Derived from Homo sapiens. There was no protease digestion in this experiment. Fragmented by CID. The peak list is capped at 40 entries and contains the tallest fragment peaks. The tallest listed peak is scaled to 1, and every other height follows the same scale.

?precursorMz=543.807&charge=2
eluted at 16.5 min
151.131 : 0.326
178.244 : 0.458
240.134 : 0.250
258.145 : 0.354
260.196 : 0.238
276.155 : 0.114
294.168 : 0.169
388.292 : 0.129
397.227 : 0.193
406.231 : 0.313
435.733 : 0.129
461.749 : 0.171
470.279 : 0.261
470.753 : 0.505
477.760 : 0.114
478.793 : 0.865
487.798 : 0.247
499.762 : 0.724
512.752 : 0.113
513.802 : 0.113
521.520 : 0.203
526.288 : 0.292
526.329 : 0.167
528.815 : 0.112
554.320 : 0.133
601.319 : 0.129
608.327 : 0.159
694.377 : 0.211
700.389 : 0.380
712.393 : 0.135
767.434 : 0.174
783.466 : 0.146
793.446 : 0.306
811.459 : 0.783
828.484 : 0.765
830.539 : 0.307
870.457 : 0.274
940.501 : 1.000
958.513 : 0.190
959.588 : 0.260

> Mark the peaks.
y2 (276.155), y7 (793.446), y7++ (397.227), b2 (294.168), b4 (554.320), b6 (712.393), b7 (811.459), b7++ (406.231), b8 (940.501), b8++ (470.753), y2-H2O (258.145), b6-H2O (694.377), b8-H2O++ (461.749), a4 (526.329), a7 (783.466)

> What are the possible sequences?
HRFLGTVEK
Probability correct: 0.99

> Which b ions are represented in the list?
b2, b4, b6, b7 and b8.

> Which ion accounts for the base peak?
That's b8 at m/z 940.501, in other words the first 8 residues (HRFLGTVE), charge 1+.

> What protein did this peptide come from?
Cold shock domain-containing protein E1 (CSDE1, O75534), residues 426 to 434.

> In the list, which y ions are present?
y2 and y7.